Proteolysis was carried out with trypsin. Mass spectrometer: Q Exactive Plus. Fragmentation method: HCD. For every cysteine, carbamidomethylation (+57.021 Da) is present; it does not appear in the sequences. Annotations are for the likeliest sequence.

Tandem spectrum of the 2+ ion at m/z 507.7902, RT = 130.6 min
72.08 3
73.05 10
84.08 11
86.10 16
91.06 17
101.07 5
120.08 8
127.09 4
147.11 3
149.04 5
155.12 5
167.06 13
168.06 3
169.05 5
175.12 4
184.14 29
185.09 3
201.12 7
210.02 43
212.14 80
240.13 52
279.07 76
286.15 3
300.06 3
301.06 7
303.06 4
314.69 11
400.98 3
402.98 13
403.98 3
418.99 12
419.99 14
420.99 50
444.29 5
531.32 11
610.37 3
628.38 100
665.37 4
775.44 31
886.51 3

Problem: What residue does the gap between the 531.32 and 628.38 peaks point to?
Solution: Gap: 97.06 | Match: proline (P) | Residue mass: 97.05

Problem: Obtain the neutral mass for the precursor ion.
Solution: In daltons, 1013.566, from (m/z − 1.00728) × 2.

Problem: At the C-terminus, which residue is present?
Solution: The residue is arginine (R).

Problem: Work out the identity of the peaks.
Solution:
  175.12 y1 +R
  531.32 y4 +VEK
  628.38 y5 +P
  314.69 y5++
  286.15 b2 +VW
  610.37 y5-H2O
  72.08 immonium V
  84.08 immonium K-NH3

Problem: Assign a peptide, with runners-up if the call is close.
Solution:
* VWTPVEKR	probable

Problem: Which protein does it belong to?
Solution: Protein FAM53B (FAM53B, Q14153), residues 137 to 144.

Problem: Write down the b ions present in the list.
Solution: b2.